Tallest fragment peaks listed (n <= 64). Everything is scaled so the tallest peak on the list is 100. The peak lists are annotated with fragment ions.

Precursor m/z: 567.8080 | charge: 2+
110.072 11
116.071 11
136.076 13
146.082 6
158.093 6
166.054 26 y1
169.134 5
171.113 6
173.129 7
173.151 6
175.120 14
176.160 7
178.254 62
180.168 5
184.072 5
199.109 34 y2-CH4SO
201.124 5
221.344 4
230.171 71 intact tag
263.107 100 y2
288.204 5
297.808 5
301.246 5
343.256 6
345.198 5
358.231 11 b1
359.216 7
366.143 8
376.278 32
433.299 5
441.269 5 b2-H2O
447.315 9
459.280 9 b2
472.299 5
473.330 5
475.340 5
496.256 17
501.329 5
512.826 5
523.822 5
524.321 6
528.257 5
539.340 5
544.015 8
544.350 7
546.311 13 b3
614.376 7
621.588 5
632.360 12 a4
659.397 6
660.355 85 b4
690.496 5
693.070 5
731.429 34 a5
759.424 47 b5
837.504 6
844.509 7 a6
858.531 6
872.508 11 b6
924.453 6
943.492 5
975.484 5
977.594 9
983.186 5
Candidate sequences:
#1 [TMT6plex]-QTSNVIPM[Oxidation] (prob. 99%)
PTMs: a TMT 6/10/11-plex tag on the N-terminus and oxidation on M8
Formula: C45[13C]4H84N11[15N]O16S
Calculated mass: 1133.5954 Da
Precursor error: +5.4 ppm
Intensity explained: 53%
From protein: Cyclic pyranopterin monophosphate synthase (moaC, B8FNT2)
Position in protein: 67-74
Organism: Desulfitobacterium hafniense
Peptide ends: one end was not made by the enzyme
Residues whose order the peaks leave open: none

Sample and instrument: Sample: Desulfitobacterium hafniense DCB-2. Sample details: strain: DCB-2; material: cells; extract: OFF-Gel peptide fraction; fraction: 06. Protease: trypsin. Tandem mass spectra were obtained on Orbitrap Fusion Lumos by means of HCD fragmentation.